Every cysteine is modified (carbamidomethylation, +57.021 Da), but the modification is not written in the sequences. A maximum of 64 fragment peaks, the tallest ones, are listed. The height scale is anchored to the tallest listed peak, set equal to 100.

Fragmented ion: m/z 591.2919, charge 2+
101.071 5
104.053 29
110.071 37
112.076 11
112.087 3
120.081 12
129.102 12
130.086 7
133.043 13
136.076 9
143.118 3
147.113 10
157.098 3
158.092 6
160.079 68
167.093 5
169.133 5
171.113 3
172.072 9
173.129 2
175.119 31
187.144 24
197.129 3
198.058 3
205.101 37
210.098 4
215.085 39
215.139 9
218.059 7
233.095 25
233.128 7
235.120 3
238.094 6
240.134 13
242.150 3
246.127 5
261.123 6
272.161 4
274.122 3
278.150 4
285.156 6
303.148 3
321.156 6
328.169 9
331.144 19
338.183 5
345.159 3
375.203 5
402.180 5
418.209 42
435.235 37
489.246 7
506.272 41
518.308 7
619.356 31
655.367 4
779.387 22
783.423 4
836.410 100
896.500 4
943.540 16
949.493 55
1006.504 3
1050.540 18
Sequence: MTLGCLAPYR
Est. probability: 0.99
Modifications: only the fixed ones
Chemical formula: C51H84N14O14S2
Explained intensity: 71%
Bond coverage: 9 of 9
Protein's organism: Homo sapiens
Observed mass: 1180.569 Da
Order taken from the database: none
Matched peaks:
imm. M 104.053
imm. R-NH3 112.087
imm. C(cam) 133.043
imm. Y 136.076
LG-CO internal 143.118
y1-NH3 158.092
LG internal 171.113
y1 175.119
TL-CO internal 187.144
TL-H2O internal 197.129
a2 205.101
b2-H2O 215.085
TL internal 215.139
GC internal 218.059
b2 233.095
PY-CO internal 233.128
CL-CO internal 246.127
PY internal 261.123
TLG internal 272.161
CL internal 274.122
y2-NH3 321.156
b3-H2O 328.169
LGC internal 331.144
y2 338.183
CLA internal 345.159
GCLA internal 402.180
y3-NH3 418.209
y3 435.235
y4-NH3 489.246
y4 506.272
y5 619.356
y6 779.387
y7 836.410
y8 949.493
y9 1050.540

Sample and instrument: Sample source (organism): Homo sapiens. Sample conditions: clinical group: histologically normal; time: adult; material: monocytes; extract: basic reversed-phase peptide fractionation; method: basic reversed-phase fractionation, LTQ Orbitrap Velos; fraction: 17. Fragmentation: HCD.